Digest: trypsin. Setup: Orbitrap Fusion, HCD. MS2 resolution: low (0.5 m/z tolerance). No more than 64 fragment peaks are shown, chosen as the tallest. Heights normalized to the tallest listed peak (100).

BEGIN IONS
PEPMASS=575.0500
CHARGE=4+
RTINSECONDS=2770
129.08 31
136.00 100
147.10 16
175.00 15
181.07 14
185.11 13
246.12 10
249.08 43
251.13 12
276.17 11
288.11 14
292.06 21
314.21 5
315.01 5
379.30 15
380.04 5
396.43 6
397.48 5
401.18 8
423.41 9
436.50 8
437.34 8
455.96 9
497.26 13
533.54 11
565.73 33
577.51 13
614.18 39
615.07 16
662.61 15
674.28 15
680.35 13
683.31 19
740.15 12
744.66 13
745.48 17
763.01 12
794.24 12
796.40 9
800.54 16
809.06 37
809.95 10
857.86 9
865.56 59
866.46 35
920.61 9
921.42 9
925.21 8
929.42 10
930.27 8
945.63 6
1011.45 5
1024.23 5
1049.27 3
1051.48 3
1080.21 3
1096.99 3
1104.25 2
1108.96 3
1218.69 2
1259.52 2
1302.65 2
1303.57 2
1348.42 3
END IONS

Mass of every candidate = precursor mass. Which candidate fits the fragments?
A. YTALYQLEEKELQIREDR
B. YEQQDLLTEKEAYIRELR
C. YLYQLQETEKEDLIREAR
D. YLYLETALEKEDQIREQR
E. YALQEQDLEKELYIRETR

C, peptide YLYQLQETEKEDLIREAR. Match counts for b and y ions: 6 for A, 5 for B, 14 for C, 7 for D and 5 for E.

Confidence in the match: 0.99
Marked peaks: 175.00: y1, 246.12: y2, 379.30: y6^2, 565.73: y9^2, 680.35: y11^2, 497.26: y12^3, 809.06: y13^2, 865.56: y14^2, 577.51: y14^3, 929.42: y15^2, 614.18: y15-H2O^3, 921.42: b7-NH3, 249.08: a2, 920.61: y15-H2O^2 or b7-H2O, 136.00: imm Y